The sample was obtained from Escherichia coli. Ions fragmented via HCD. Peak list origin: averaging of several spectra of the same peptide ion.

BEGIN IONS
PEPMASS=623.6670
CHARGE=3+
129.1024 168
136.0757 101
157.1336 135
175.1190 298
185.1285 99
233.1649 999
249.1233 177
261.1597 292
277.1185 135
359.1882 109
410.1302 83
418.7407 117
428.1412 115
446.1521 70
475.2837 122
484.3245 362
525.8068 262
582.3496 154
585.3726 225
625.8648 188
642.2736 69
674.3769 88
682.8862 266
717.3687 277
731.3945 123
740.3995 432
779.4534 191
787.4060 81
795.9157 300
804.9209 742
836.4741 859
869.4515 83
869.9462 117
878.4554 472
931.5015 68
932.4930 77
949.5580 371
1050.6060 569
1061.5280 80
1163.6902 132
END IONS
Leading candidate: IFEDNSLTIGH[+57.0215]TPLVR (0.99)
Chemical formula: C83H133N23O26; Calculated monoisotopic mass: 1867.9792 Da; Cleavages seen: 13 of 15; Protein: Cysteine synthase A (cysK, P0ABK5); Residues: 4-19; Taxon: Escherichia coli
Ion assignments: y(1) at 175.1190, y(4) at 484.3245, y(5) at 585.3726, y(6) at 779.4534, y(7) at 836.4741, y(7) 2+ at 418.7407, y(8) at 949.5580, y(8) 2+ at 475.2837, y(9) at 1050.6060, y(9) 2+ at 525.8068, y(10) at 1163.6902, y(10) 2+ at 582.3496, y(11) 2+ at 625.8648, y(12) 2+ at 682.8862, y(13) 2+ at 740.3995, y(14) 2+ at 804.9209, y(15) 2+ at 878.4554, b(2) at 261.1597, y(12)-NH3 2+ at 674.3769, y(13)-H2O 2+ at 731.3945, y(14)-H2O 2+ at 795.9157, y(15)-H2O 2+ at 869.4515, y(15)-NH3 2+ at 869.9462, a(2) at 233.1649, internal-FE-CO at 249.1233, internal-FE at 277.1185, internal-EDNS at 446.1521